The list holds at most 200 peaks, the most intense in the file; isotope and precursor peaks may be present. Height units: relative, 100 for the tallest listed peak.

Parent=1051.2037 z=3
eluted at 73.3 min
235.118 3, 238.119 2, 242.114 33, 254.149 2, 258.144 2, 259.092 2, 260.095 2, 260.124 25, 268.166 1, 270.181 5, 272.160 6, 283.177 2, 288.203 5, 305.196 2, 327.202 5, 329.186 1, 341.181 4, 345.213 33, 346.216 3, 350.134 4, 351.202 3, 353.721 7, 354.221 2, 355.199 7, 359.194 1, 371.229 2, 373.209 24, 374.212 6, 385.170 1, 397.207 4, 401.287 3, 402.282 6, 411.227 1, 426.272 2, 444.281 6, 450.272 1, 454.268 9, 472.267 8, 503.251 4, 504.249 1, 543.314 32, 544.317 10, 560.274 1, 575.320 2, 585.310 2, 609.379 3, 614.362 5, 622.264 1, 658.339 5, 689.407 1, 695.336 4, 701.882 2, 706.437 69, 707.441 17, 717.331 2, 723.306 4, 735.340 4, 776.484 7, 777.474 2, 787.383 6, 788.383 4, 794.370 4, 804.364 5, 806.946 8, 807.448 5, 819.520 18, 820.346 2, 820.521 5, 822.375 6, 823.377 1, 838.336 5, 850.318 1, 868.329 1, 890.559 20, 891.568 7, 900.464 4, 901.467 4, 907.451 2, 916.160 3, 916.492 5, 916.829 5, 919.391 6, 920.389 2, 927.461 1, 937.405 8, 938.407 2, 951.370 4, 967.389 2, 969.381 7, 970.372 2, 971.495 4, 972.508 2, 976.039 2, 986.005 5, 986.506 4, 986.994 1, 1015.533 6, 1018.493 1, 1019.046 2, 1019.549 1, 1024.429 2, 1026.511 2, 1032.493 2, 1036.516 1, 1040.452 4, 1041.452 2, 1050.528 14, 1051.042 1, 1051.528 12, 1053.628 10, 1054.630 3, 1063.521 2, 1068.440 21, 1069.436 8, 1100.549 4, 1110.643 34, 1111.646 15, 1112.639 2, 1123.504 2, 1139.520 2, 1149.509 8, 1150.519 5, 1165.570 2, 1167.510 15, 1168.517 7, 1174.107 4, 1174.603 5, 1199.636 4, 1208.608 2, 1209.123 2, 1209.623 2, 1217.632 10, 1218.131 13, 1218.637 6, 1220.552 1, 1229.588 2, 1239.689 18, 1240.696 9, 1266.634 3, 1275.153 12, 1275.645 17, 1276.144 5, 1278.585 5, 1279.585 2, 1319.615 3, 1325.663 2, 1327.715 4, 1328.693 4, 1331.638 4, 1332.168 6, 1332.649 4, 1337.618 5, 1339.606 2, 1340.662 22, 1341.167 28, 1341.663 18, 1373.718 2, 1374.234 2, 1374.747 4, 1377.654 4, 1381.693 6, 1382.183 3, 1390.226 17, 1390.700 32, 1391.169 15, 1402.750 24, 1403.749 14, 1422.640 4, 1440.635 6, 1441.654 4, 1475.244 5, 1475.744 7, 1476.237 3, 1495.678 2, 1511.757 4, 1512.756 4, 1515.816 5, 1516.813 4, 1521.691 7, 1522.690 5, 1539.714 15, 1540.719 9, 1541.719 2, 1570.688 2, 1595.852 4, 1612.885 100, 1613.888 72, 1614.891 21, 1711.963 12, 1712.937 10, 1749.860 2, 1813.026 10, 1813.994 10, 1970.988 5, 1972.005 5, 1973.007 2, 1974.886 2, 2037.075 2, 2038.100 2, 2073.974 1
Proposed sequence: TTGIVMDSGDGVS(-18.01)HTVPIYEGYALPHAILR
Match confidence: uncertain
Next best: TTGIVMDSGD(-18.01)GVSHTVPIYEGYALPHAILR (uncertain)
The fragments leave the site open.
Annotated peaks (top candidate): 288.20 [y2 +LR], 401.29 [y3 +I], 609.38 [y5 +HA], 305.20 [y5 2+], 706.44 [y6 +P], 353.72 [y6 2+], 819.52 [y7 +L], 890.56 [y8 +A], 1053.63 [y9 +Y], 1110.64 [y10 +G], 1239.69 [y11 +E], 1402.75 [y12 +Y], 701.88 [y12 2+], 1612.89 [y14 +PI], 806.95 [y14 2+], 1711.96 [y15 +V], 1174.11 [y22 2+], 1217.63 [y23 2+ +S], 1275.15 [y24 2+ +D], 1475.24 [y28 2+], 260.12 [b3 +TTG], 373.21 [b4 +I], 1339.61 [b14], 1440.64 [b15 +T], 1539.71 [b16 +V], 1749.86 [b18 +PI], 689.41 [y6-NH3], 1595.85 [y14-NH3], 1266.63 [y24-NH3 2+], 1381.69 [y26-NH3 2+], 242.11 [b3-H2O], 355.20 [b4-H2O], 454.27 [b5-H2O], 585.31 [b6-H2O], 1422.64 [b15-H2O], 1521.69 [b16-H2O], 1331.64 [b26-H2O 2+], 345.21 [a4], 235.12 [internal PH], 254.15 [internal TGI-H2O], 270.18 [internal GIV], 272.16 [internal TGI], 350.13 [internal YEG], 371.23 [internal TGIV], 503.25 [internal PIYE], 560.27 [internal PIYEG], 346.22 [a4 13C], 354.22 [y6 2+ 13C], 374.21 [b4 13C], 504.25 [internal PIYE 13C], 707.44 [y6 13C], 807.45 [y14 2+ 13C], 820.52 [y7 13C], 891.57 [y8 13C], 1054.63 [y9 13C], 1111.65 [y10 13C], 1174.60 [y22 2+ 13C], 1218.13 [y23 2+ 13C], 1218.64 [y23 2+ 13C2], 1240.70 [y11 13C], 1275.65 [y24 2+ 13C], 1276.14 [y24 2+ 13C2], 1382.18 [y26-NH3 2+ 13C], 1403.75 [y12 13C], 1475.74 [y28 2+ 13C], 1476.24 [y28 2+ 13C2], 1522.69 [b16-H2O 13C], 1540.72 [b16 13C], 1541.72 [b16 13C2], 1613.89 [y14 13C], 1614.89 [y14 13C2]

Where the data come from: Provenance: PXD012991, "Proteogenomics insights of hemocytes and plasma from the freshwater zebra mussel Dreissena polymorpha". organism=Dreissena polymorpha. The protein sample was treated with trypsin for digestion. MS instrument: Q Exactive.